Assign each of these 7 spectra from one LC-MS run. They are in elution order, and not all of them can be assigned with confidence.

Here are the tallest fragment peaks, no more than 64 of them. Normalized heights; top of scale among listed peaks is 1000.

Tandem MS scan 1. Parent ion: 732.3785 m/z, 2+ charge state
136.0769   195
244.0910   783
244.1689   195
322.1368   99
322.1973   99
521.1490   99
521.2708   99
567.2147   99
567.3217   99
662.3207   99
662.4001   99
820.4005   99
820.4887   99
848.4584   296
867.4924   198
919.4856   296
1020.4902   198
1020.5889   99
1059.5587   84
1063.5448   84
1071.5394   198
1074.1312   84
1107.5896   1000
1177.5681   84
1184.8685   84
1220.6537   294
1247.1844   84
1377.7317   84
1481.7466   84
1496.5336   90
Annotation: b(2) at 244.0910 | y(5) at 662.4001 | y(7) at 848.4584 | y(8) at 919.4856 | y(10) at 1107.5896 | y(11) at 1220.6537
Possible sequences:
  NEISTADAIFVQR [0.90]
Elemental formula: C63H102N18O22
Monoisotopic mass: 1462.7416 Da
Matched intensity: 50%
Order taken from the database: N1-E2, S4-T5, D7-A8, I9-R13

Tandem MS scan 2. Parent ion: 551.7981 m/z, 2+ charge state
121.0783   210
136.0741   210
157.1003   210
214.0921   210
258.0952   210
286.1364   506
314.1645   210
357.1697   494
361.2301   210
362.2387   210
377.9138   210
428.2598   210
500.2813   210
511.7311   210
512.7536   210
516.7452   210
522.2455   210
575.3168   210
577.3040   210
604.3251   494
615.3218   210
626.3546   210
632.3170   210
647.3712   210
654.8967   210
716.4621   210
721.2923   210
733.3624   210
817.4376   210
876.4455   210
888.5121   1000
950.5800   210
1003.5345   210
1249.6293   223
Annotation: b(3) at 286.1364 | b(4) at 357.1697 | y(4) at 500.2813 | y(5) at 647.3712 | y(7) at 817.4376 | y(8) at 888.5121 | y(9) at 1003.5345
Possible sequences:
  VDAAVFDPLR [0.99]
Elemental formula: C50H79N13O15
Monoisotopic mass: 1101.5819 Da
Matched intensity: 32%
Order taken from the database: D7-R10

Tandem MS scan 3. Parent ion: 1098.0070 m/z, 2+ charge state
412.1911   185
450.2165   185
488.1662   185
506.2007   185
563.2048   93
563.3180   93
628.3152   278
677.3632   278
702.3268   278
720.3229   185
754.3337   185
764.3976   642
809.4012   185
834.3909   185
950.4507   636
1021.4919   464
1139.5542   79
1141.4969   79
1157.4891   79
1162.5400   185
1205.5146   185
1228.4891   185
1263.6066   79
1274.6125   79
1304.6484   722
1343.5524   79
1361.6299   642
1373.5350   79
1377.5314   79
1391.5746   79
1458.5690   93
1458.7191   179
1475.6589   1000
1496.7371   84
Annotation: y(4) at 450.2165 | b(5)-18 at 488.1662 | b(5) at 506.2007 | y(5) at 563.3180 | y(6) at 677.3632 | b(7)-18 at 702.3268 | b(7) at 720.3229 | y(7) at 764.3976 | b(8) at 834.3909 | y(8) at 950.4507 | y(9) at 1021.4919 | b(11)-17 at 1157.4891 | b(12)-17 at 1228.4891 | y(11) at 1304.6484 | y(12) at 1361.6299 | y(13)-17 at 1458.7191 | y(13) at 1475.6589
Possible sequences:
  GETAM(ox)TINGPWAWSNIDTSK [0.99]
Elemental formula: C95H143N25O33S
Monoisotopic mass: 2194.0001 Da
Matched intensity: 74%
Order taken from the database: G1-M5, T6-I7, P10-W11, D17-K20

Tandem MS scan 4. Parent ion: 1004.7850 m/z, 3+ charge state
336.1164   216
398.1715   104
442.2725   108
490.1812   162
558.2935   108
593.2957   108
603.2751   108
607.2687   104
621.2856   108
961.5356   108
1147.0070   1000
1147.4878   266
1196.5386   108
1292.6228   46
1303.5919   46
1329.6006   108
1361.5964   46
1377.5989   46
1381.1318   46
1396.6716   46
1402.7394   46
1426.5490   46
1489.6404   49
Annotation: b(3) at 336.1164 | b(5)-18 at 490.1812 | a(6) at 593.2957 | b(6)-18 at 603.2751 | b(6) at 621.2856 | y(20)^2+ at 1147.0070 | y(21)^2+ at 1196.5386 | y(23)^2+ at 1303.5919 | y(11) at 1361.5964 | y(12) at 1489.6404
Possible sequences:
  YDGATIVPGDQGADYQHFIQQCTDDVR [0.60]
  anything else [0.40]

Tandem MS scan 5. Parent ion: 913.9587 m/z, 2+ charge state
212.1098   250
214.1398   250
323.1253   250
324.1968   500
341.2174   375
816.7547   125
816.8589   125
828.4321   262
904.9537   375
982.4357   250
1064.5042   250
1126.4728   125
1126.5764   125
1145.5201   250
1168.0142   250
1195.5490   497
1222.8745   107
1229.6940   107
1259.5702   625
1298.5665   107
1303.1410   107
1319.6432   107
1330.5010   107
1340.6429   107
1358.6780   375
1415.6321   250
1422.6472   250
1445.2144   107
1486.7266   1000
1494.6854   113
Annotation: b(3)-17 at 324.1968 | b(3) at 341.2174 | b(8)-17 at 828.4321 | prec-18^2+ at 904.9537 | y(8) at 982.4357 | y(9) at 1145.5201 | y(10) at 1259.5702 | y(11)-18 at 1340.6429 | y(11) at 1358.6780 | y(12) at 1415.6321 | y(13) at 1486.7266
Possible sequences:
  QLVAGVNYFLDVEM(ox)GR [0.90]
Elemental formula: C81H127N21O25S
Monoisotopic mass: 1825.9033 Da
Matched intensity: 57%
Order taken from the database: Q1-V3, F9-R16

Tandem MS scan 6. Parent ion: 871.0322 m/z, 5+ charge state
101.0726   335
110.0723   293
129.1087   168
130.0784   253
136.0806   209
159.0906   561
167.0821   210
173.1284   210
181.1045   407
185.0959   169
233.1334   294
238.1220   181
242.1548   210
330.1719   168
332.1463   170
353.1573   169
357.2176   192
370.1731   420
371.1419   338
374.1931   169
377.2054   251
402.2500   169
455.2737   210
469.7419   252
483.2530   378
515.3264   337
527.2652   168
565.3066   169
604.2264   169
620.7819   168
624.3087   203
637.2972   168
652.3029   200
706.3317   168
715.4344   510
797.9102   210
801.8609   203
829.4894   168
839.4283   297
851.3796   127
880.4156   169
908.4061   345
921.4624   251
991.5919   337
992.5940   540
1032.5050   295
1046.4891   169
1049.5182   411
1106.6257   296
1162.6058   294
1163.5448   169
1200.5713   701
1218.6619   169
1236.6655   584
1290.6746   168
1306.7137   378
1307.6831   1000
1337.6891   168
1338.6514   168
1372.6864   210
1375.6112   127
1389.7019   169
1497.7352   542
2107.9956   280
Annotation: Imm-Q at 101.0726 | Imm-H at 110.0723 | Imm-W at 159.0906 | SLE internal at 330.1719 | HGTG internal at 353.1573 | y(3)-18 at 357.2176 | PSAN internal at 370.1731 | PSANL internal at 483.2530 | b(6) at 565.3066 | b(13)-17^2+ at 637.2972 | b(10) at 921.4624 | y(8) at 1032.5050 | b(11) at 1049.5182 | b(12) at 1162.6058 | y(10) at 1200.5713 | b(13) at 1290.6746 | y(11) at 1337.6891 | b(14)-17 at 1372.6864 | b(14) at 1389.7019 | y(17) at 2107.9956
Possible sequences:
  VVAHGTGNQGQLQVPSANLWWPYLMHEHPAYMYSLEVK [0.90]
Elemental formula: C200H292N52O54S2
Monoisotopic mass: 4350.1143 Da
Matched intensity: 33%
Order taken from the database: V1-T6, G7-G10, P15-W21, P22-E27, P29-A30, Y31-K38

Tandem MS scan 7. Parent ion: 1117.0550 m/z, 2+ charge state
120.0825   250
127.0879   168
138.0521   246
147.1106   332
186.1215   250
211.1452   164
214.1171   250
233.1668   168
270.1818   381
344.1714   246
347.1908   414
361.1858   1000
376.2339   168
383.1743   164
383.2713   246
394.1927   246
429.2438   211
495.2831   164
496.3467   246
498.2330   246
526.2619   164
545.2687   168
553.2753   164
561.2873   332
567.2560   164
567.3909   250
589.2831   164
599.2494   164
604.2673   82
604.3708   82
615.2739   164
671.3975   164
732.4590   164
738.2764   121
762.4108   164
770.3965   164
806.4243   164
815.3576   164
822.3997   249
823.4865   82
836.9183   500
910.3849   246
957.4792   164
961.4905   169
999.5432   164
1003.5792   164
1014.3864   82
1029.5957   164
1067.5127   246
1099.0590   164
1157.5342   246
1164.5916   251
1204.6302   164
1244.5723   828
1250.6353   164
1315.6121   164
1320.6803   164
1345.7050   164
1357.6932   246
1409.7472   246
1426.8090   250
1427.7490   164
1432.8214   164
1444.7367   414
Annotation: Imm-F at 120.0825 | y(1) at 147.1106 | a(2) at 186.1215 | b(2) at 214.1171 | b(3)-17 at 344.1714 | b(3) at 361.1858 | b(5) at 561.2873 | y(7) at 815.3576 | y(8)-64 at 822.3997 | y(16)^2+ at 836.9183 | y(11) at 1157.5342 | y(12) at 1244.5723 | y(13) at 1357.6932 | y(14) at 1444.7367
Possible sequences:
  NVFLSPMSISSALAM(ox)VFM(ox)GAK [0.90]
Elemental formula: C99H161N23O29S3
Monoisotopic mass: 2232.0993 Da
Matched intensity: 36%
Order taken from the database: N1-V2, L4-S5, P6-M7, S11-A14, M15-A20

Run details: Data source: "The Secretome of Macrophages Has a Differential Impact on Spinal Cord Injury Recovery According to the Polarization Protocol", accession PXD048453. Sample organism: Mus musculus. The study tests whether the secretome (soluble factors and extracellular vesicles) of spleen-derived mouse macrophages polarized with different stimuli supports neuronal growth and recovery after spinal cord injury. Proteomics compares the secreted proteins of macrophages polarized with IFN-γ+LPS, IL-4+IL-13 or IL-10+TGF-β1. Conditioned medium concentrated on 5 kDa filters, TCA precipitated, short SDS-PAGE (GeLC), in-gel trypsin digestion; nanoLC C18 with DMSO/formic acid mobile phases on TripleTOF 6600, positive ESI, DDA and SWATH acquisition. Recorded for this sample: strain: C57BL/6; material: secretome (conditioned medium) of spleen-derived macrophages; medium: RPMI with 1% penicillin-streptomycin (serum-free, 12 h conditioning). The protein sample was treated with trypsin for digestion. The instrument was TripleTOF 6600.